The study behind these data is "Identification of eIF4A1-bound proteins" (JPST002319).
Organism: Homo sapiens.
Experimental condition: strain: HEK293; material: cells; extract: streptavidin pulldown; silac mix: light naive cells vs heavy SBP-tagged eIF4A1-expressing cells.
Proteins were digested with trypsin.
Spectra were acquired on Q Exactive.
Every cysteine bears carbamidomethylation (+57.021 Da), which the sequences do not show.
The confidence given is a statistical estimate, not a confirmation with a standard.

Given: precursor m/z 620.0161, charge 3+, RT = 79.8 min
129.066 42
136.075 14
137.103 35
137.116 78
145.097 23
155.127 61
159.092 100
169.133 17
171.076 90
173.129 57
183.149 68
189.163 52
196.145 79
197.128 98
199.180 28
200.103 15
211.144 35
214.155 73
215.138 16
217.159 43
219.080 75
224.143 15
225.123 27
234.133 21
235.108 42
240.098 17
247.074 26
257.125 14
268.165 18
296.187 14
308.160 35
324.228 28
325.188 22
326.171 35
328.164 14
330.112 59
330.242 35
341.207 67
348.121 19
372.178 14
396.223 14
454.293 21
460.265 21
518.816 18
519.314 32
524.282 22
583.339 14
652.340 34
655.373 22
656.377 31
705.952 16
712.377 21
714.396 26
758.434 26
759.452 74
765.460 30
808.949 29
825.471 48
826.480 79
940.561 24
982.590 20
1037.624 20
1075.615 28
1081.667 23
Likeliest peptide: QITAQQINK[Label:13C(6)15N(2)]LEELWK[Label:13C(6)15N(2)]
How sure: firm, 99%
Modifications: a heavy SILAC label on K9 and a heavy SILAC label on K15
Theoretical neutral mass: 1857.0331 Da
Share of listed intensity explained: 34%
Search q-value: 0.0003
From protein: Regulator of nonsense transcripts 1 (UPF1, Q92900)
Protein's organism: Homo sapiens
Order taken from the database: Q1-I2, A4-I7, N8-K9
Assigned peaks: y1-H2O (137.116), y1 (155.127), imm(W) (159.092), a2 (214.155), b2-H2O (224.143), b2-NH3 (225.123), b3-H2O (325.188), b3-NH3 (326.171), int. AQQ (328.164), y2 (341.207), int. LEE (372.178), b4-H2O (396.223), y3 (454.293), b5-H2O (524.282), y4 (583.339), b6-H2O (652.340), y5 (712.377), y11-NH3²⁺ (714.396), y12²⁺ (758.434), y13²⁺ (808.949), y6 (825.471), y8 (1075.615)